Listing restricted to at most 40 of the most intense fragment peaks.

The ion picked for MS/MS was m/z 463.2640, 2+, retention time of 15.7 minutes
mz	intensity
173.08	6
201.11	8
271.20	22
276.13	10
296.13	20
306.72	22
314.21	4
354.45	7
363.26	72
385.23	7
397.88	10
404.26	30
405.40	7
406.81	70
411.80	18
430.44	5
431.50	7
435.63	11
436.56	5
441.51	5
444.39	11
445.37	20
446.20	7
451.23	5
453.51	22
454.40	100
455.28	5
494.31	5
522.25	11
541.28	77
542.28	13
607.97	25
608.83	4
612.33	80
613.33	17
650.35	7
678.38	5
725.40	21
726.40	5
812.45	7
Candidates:
1) LSIAHQTR, very high, 99%
Precursor error: -0.7 ppm; Intensity explained: 80%; Cleavages seen: 6 of 7; Precursor neutral mass: 924.513 Da; Order not fixed by the main ion series: T7-R8
Ion assignments:
mz,ion
276.13,y(2)
404.26,y(3)
541.28,y(4)
271.20,y(4)(2+)
612.33,y(5)
306.72,y(5)(2+)
725.40,y(6)
363.26,y(6)(2+)
812.45,y(7)
406.81,y(7)(2+)
201.11,b(2)
314.21,b(3)
385.23,b(4)
522.25,b(5)
650.35,b(6)
397.88,y(7)-H2O(2+)
296.13,b(3)-H2O
173.08,a(2)
494.31,a(5)
454.40,p-H2O(2+)
405.40,y(3) isotope
542.28,y(4) isotope
613.33,y(5) isotope
726.40,y(6) isotope

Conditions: The digesting enzyme was trypsin. The peptide ions were fragmented by CID; the mass spectrometer was LTQ Orbitrap Velos. Fragment masses are of low resolution, good to about 0.5 m/z.